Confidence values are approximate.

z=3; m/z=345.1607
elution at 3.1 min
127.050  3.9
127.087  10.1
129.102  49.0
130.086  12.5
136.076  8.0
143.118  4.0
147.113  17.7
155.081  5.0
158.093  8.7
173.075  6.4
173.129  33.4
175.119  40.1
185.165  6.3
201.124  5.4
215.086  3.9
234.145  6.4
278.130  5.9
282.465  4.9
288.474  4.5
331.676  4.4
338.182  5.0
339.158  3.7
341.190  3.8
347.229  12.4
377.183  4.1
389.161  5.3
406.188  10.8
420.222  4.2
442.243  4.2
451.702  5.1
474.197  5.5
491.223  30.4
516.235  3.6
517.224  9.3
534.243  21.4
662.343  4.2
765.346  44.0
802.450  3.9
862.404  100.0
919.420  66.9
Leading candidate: GGGPCKQQCR, probability 99%
Chemical formula: C39H68N16O13S2
Matched intensity: 59%
Neutral mass: 1032.460 Da
Assigned peaks:
y7: 862.404
y8: 919.420
y6: 765.346
y1: 175.119
y4: 534.243
y3: 406.188
internal GP-CO: 127.087
y4-NH3: 517.224
y1-NH3: 158.093
y2: 278.130
y3-NH3: 389.161
y8-NH3^2: 451.702
internal GP: 155.081
y5^2: 331.676
y5: 662.343
precursor-H2O^3: 339.158
y4-H2O: 516.235

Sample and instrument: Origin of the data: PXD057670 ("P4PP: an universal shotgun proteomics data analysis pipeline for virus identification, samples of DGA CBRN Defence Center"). A shotgun proteomics data analysis pipeline and database were developed to identify human-infectious virus species from proteomic data. For evaluation, supernatants of Vero cell cultures infected with three Togaviridae (Rio Negro, Sindbis and Pixuna virus) and a negative sample were analysed. The sample: strain: Vero; material: cell culture supernatant; extract: SP3 bead-based trypsin digest. Digestion protease: trypsin. The experiment used Q Exactive as its mass spectrometer.